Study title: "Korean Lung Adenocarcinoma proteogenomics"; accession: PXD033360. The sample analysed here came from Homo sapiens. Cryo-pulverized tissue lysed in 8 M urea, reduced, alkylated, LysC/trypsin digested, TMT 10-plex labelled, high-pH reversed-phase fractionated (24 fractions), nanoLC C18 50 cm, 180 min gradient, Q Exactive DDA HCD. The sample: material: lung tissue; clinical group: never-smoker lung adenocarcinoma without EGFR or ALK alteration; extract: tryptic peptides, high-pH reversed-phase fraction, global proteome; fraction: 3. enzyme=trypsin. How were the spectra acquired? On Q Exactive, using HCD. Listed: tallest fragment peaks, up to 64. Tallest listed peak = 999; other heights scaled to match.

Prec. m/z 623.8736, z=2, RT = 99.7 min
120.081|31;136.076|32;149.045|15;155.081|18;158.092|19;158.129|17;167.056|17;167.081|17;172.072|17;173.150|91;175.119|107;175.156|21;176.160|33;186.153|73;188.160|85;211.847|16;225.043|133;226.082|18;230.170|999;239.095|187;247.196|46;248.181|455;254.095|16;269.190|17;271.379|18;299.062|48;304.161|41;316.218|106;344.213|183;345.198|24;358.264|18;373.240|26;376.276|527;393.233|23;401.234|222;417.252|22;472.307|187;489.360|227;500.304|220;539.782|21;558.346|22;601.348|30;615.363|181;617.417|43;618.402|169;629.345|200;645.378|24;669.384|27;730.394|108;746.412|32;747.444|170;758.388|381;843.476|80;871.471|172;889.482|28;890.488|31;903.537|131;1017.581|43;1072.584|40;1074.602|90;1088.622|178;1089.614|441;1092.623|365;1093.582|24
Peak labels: 230.170 (tag ion), 316.218 (a1), 344.213 (b1), 358.264 (y1-H2O), 373.240 (a2), 376.276 (y1), 401.234 (b2), 472.307 (a3), 489.360 (y2), 500.304 (b3), 601.348 (a4), 615.363 (precursor-NH3++), 618.402 (y3), 629.345 (b4), 730.394 (a5), 747.444 (y4), 758.388 (b5), 843.476 (a6), 871.471 (b6), 903.537 (y6)
Suggested sequence: (+229.16)-NGVEEIK(+229.16) (0.99)
PTMs: a TMT 6/10/11-plex tag on the N-terminus and a TMT 6/10/11-plex tag on K7
Molecular formula: C49[13C]8H97N11[15N]2O17
Calculated monoisotopic mass: 1245.7334 Da
Bond coverage: 6 of 6
Precursor neutral mass: 1245.733 Da